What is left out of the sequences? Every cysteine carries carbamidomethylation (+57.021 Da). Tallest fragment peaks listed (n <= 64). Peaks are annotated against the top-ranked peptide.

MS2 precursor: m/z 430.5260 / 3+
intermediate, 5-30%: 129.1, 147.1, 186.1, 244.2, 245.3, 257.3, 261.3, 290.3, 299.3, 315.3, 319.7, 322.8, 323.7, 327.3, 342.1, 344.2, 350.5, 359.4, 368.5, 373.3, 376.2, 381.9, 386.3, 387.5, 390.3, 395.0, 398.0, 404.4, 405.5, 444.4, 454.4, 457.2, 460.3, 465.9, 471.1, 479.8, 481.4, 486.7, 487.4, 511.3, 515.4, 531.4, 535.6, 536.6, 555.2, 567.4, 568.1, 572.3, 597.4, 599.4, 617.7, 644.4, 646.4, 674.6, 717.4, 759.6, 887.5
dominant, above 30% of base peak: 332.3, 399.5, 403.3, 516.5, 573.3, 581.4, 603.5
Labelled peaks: 147.1 [y1] | 261.3 [y2] | 332.3 [y3] | 403.3 [y4] | 531.4 [y5] | 646.4 [y6] | 717.4 [y7] | 359.4 [y7++] | 581.4 [y11++] | 129.1 [b2] | 373.3 [b4] | 460.3 [b5] | 573.3 [b6] | 644.4 [b7] | 322.8 [b7++] | 887.5 [b9] | 444.4 [b9++] | 479.8 [b10++] | 515.4 [b11++] | 244.2 [y2-NH3] | 386.3 [y4-NH3] | 572.3 [b12++ or y11-H2O++] | 404.4 [y4 13C]
Peptide call: GAEDSLADQAANK, probability 99%
Intensity explained: 45% | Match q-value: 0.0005 | Neutral mass: 1288.556 Da

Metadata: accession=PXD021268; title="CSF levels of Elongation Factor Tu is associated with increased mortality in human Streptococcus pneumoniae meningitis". Biological source: Homo sapiens. The protein sample was treated with trypsin for digestion. The peptide ions were fragmented by CID; the mass spectrometer was LTQ Orbitrap. Fragments were measured at unit resolution, so match them within 0.5 m/z.